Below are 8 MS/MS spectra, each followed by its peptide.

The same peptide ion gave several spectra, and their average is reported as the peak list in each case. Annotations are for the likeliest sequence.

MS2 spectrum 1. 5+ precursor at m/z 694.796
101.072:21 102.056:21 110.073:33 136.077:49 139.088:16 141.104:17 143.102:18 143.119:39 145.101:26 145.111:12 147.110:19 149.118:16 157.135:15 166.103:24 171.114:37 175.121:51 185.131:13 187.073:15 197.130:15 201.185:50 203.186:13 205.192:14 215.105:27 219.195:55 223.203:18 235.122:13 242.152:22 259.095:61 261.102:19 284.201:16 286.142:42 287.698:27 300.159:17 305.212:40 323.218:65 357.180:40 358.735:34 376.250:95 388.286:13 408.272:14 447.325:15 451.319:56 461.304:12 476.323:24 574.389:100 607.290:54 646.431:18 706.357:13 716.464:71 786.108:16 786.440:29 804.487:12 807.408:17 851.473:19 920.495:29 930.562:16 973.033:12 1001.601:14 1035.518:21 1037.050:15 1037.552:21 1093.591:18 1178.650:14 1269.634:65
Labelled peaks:
175.121 → y1 +R
607.290 → y5
706.357 → y6 +V
807.408 → y7 +T
920.495 → y8 +L
1035.518 → y9 +D
1269.634 → y11 +PH
851.473 → y12^2 +K(itraq8)
1037.050 → y15^2 +EEI
1093.591 → y16^2 +L
1178.650 → y18^2 +GL
786.108 → y18^3
376.250 → b1 +(itraq8)-A
574.389 → b3 +VV
716.464 → b5 +AA
930.562 → b7 +VD
1001.601 → b8 +A
447.325 → a2
242.152 → internal VAA
284.201 → internal LGL
286.142 → internal AVD
300.159 → internal DAL
357.180 → internal AAVD
804.487 → internal EEIK(itraq8)
102.056 → imm. E
110.073 → imm. H
136.077 → imm. Y
305.212 → cleaved tag
786.440 → y18^3 M+1
1037.552 → y15^2 M+1
Proposed peptides:
* (itraq8)-AVVAAVDALGLLEEIK(itraq8)PHDLTVPYGDR - 0.99
Theoretical neutral mass: 3468.9442 Da
Taxon: Escherichia coli

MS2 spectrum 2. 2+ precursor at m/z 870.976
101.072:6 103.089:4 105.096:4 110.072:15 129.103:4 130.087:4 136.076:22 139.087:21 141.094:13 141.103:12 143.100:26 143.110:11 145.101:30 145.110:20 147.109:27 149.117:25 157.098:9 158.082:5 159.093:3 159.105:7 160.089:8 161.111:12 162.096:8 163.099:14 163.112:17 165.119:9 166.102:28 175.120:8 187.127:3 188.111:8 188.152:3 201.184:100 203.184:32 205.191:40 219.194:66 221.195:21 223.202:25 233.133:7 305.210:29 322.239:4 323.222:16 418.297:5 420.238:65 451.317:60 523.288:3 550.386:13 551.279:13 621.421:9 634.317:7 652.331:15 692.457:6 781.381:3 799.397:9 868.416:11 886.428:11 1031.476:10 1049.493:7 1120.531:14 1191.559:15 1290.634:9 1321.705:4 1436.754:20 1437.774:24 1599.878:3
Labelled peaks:
451.317 → y1 +K(itraq8)
550.386 → y2 +V
621.421 → y3 +A
692.457 → y4 +A
1321.705 → y9
420.238 → b1 +(itraq8)-D
551.279 → b2 +M
652.331 → b3 +T
799.397 → b4 +F
886.428 → b5 +S
1049.493 → b6 +Y
1120.531 → b7 +A
1191.559 → b8 +A
1290.634 → b9 +V
634.317 → b3-H2O
781.381 → b4-H2O
868.416 → b5-H2O
1031.476 → b6-H2O
523.288 → a2
136.076 → imm. Y
305.210 → cleaved tag
Proposed peptides:
* (itraq8)-DMTFSYAAVK(itraq8) - 0.99
Theoretical neutral mass: 1739.9378 Da
Taxon: Escherichia coli

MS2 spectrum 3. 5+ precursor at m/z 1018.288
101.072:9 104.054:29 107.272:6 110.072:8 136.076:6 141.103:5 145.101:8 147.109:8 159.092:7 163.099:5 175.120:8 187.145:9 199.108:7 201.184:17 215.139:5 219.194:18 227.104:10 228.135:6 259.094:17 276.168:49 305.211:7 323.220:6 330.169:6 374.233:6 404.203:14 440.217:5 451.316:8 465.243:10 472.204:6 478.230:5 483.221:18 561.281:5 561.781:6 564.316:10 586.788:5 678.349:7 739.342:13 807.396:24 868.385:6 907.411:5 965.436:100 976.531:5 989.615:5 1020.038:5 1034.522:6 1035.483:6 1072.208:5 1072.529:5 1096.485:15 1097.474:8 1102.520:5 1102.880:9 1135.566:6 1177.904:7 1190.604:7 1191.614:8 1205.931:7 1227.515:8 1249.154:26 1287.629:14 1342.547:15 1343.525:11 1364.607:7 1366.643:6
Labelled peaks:
175.120 → y1 +R
276.168 → y2 +T
478.230 → y4 +SD
739.342 → y6 +NF
868.385 → y7 +E
965.436 → y8 +P
483.221 → y8^2
1096.485 → y9 +M
1227.515 → y10 +M
1342.547 → y11 +D
465.243 → b1 +(itraq8)-C(cam)
564.316 → b2 +V
678.349 → b3 +N
807.396 → b4 +E
1034.522 → b6 +LN
1191.614 → b15^2
1249.154 → b16^2 +D
1177.904 → b25^3
1287.629 → b28^3 +TLD
1190.604 → b8-H2O
187.145 → internal TL-CO
199.108 → internal PE-CO
215.139 → internal TL
227.104 → internal PE
228.135 → internal LN
330.169 → internal TLD
101.072 → imm. Q
104.054 → imm. M
110.072 → imm. H
159.092 → imm. W
305.211 → cleaved tag
1097.474 → y9 M+1
Proposed peptides:
* (itraq8)-C(cam)VNELNSSVDVWELK(itraq8)DPHGNIEC(cam)VQTLDMMPENFSDTR - 0.90
Theoretical neutral mass: 5086.4030 Da
Taxon: Escherichia coli

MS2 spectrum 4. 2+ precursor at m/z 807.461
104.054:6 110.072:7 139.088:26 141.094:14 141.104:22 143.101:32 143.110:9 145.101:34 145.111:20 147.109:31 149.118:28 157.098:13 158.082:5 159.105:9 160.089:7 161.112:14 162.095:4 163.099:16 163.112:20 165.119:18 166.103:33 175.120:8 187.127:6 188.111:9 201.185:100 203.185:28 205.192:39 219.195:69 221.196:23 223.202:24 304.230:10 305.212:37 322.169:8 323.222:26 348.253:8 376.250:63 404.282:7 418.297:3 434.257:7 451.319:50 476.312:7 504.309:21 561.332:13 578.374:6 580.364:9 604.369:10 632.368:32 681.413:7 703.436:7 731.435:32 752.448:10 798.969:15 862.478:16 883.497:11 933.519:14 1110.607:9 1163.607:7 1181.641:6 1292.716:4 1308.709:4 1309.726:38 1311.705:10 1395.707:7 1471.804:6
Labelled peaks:
451.319 → y1 +K(itraq8)
580.364 → y2 +E
681.413 → y3 +T
752.448 → y4 +A
883.497 → y5 +M
1110.607 → y8 +GAV
376.250 → b1 +(itraq8)-A
504.309 → b2 +Q
561.332 → b3 +G
632.368 → b4 +A
731.435 → b5 +V
862.478 → b6 +M
933.519 → b7 +A
1163.607 → b9 +TE
348.253 → a1
476.312 → a2
604.369 → a4
703.436 → a5
104.054 → imm. M
305.212 → cleaved tag
Proposed peptides:
* (itraq8)-AQGAVMATEK(itraq8) - 0.99
Theoretical neutral mass: 1612.9068 Da
Taxon: Escherichia coli

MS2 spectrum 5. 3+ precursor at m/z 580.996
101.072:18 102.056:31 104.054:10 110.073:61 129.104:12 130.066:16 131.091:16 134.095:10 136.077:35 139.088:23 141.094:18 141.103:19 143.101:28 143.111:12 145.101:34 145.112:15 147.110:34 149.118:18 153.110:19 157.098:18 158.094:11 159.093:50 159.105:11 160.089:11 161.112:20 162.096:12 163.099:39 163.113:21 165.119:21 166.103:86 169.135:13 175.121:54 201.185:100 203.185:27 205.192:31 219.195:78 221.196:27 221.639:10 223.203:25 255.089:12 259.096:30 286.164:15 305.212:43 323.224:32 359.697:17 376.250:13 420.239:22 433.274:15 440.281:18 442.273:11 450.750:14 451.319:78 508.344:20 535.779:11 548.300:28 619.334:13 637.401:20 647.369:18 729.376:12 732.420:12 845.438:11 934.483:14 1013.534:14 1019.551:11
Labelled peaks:
451.319 → y1 +K(itraq8)
637.401 → y2 +W
420.239 → b1 +(itraq8)-D
548.300 → b2 +Q
647.369 → b3 +V
934.483 → b6 +ESA
845.438 → b5-H2O
101.072 → imm. Q
102.056 → imm. E
159.093 → imm. W
305.212 → cleaved tag
Proposed peptides:
* (itraq8)-DQVESAVAWK(itraq8) - 0.99
Theoretical neutral mass: 1739.9668 Da
Taxon: Escherichia coli

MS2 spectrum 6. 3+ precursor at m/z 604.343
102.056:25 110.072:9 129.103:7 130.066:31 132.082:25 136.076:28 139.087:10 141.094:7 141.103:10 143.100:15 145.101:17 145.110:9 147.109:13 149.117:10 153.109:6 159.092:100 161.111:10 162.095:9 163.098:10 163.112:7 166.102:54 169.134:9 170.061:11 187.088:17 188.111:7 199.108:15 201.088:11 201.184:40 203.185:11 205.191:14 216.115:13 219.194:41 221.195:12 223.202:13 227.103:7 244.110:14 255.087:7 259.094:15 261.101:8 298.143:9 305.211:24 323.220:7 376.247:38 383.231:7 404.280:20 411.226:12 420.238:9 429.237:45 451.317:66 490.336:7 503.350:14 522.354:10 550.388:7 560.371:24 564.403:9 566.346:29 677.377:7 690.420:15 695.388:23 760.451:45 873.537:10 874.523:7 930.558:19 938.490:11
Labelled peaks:
451.317 → y1 +K(itraq8)
566.346 → y2 +D
695.388 → y3 +E
938.490 → y5 +GW
376.247 → b1 +(itraq8)-A
560.371 → b3 +IA
760.451 → b5 +EA
873.537 → b6 +L
930.558 → b7 +G
677.377 → y3-H2O
102.056 → imm. E
159.092 → imm. W
305.211 → cleaved tag
Proposed peptides:
* (itraq8)-AIAEALGWEDK(itraq8) - 0.99
Theoretical neutral mass: 1810.0086 Da
Taxon: Escherichia coli

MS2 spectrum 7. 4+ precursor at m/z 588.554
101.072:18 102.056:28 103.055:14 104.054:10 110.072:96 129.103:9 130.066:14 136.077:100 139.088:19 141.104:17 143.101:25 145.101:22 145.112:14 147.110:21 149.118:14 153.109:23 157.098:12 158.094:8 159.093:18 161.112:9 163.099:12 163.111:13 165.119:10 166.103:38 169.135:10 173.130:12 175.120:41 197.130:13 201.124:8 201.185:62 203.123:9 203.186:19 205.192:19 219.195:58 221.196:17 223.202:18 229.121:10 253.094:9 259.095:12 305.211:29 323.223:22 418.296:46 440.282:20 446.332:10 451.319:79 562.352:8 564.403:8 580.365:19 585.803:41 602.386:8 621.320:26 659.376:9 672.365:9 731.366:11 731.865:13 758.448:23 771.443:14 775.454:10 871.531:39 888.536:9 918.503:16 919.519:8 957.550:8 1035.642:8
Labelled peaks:
451.319 → y1 +K(itraq8)
580.365 → y2 +E
672.365 → b3 +(itraq8)-GYF
771.443 → b4 +V
918.503 → b5 +F
585.803 → b7^2 +HD
621.320 → b8^2 +A
731.366 → b10^2 +YG
562.352 → y2-H2O
102.056 → imm. E
110.072 → imm. H
136.077 → imm. Y
305.211 → cleaved tag
731.865 → b10^2 M+1
919.519 → b5 M+1
Proposed peptides:
* (itraq8)-GYFVFHDAYGYFEK(itraq8) - 0.99
Theoretical neutral mass: 2350.1884 Da
Taxon: Escherichia coli

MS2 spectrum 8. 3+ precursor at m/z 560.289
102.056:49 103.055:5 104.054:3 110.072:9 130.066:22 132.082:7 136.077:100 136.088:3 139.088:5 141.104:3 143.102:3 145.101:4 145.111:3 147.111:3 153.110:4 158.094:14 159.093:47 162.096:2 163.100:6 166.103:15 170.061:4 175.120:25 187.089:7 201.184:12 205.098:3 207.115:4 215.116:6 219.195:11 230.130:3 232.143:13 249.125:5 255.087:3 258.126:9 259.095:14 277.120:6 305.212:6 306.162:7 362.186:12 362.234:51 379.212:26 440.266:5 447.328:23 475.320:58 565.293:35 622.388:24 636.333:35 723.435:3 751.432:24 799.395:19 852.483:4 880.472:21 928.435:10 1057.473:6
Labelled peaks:
175.120 → y1 +R
232.143 → y2 +G
379.212 → y3 +F
565.293 → y4 +W
636.333 → y5 +A
799.395 → y6 +Y
928.435 → y7 +E
1057.473 → y8 +E
362.234 → b1 +(itraq8)-G
475.320 → b2 +L
622.388 → b3 +F
751.432 → b4 +E
880.472 → b5 +E
158.094 → y1-NH3
215.116 → y2-NH3
362.186 → y3-NH3
447.328 → a2
723.435 → a4
852.483 → a5
205.098 → internal FG
230.130 → internal AW-CO
249.125 → internal FE-CO
258.126 → internal AW
259.095 → internal EE
277.120 → internal FE
102.056 → imm. E
136.077 → imm. Y
159.093 → imm. W
305.212 → cleaved tag
Proposed peptides:
* (itraq8)-GLFEEYAWFGR - 0.99
Theoretical neutral mass: 1677.8458 Da
Taxon: Escherichia coli

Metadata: Sampled organism(s): Escherichia coli. Note that fragmentation was by HCD.